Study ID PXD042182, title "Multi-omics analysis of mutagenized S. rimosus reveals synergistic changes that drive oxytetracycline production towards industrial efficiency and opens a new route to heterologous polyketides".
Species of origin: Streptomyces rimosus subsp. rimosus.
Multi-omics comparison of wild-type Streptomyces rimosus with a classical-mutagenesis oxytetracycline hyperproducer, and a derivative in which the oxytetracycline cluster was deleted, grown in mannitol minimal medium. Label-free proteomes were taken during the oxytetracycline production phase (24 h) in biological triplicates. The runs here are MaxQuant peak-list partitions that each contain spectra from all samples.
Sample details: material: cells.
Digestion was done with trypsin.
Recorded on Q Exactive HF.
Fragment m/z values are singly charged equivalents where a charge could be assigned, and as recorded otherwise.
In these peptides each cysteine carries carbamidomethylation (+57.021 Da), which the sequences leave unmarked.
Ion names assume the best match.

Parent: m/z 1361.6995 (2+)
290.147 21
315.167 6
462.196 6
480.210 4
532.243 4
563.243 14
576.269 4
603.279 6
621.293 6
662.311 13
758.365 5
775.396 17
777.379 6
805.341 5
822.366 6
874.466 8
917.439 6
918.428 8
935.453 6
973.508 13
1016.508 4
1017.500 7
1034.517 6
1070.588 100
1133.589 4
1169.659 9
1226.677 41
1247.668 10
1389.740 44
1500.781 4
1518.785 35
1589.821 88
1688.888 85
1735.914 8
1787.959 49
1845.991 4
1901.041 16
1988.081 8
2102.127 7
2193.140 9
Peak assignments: {"290.15": "y2", "462.20": "y4", "563.24": "y5", "662.31": "y6", "775.40": "y7", "874.47": "y8", "1070.59": "y10", "1169.66": "y11", "1226.68": "y12", "1389.74": "y13", "1518.79": "y14", "1589.82": "y15", "1688.89": "y16", "1787.96": "y17", "1901.04": "y18", "1988.08": "y19", "2102.13": "y20", "621.29": "b6", "822.37": "b8", "935.45": "b9", "1034.52": "b10", "1133.59": "b11", "758.37": "y7-NH3", "1500.78": "y14-H2O", "603.28": "b6-H2O", "805.34": "b8-NH3", "917.44": "b9-H2O", "918.43": "b9-NH3", "1016.51": "b10-H2O", "1017.50": "b10-NH3", "315.17": "int LNS"}
Peptide call: ASEGYLNSLVVAEYGVPVVLVTGDDR (prob. 99%)
Chemical formula: C121H192N30O41
Calculated monoisotopic mass: 2721.3861 Da
Error: -0.6 ppm
Matched intensity: 91%
Bond coverage: 17 of 25
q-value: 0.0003
Source protein: D-aminopeptidase (dppA1, A0ABY3YVA2)
Position in protein: 134-159
Species: Streptomyces rimosus
Order taken from the database: A1-L6, P17-V18, G23-D24, D25-R26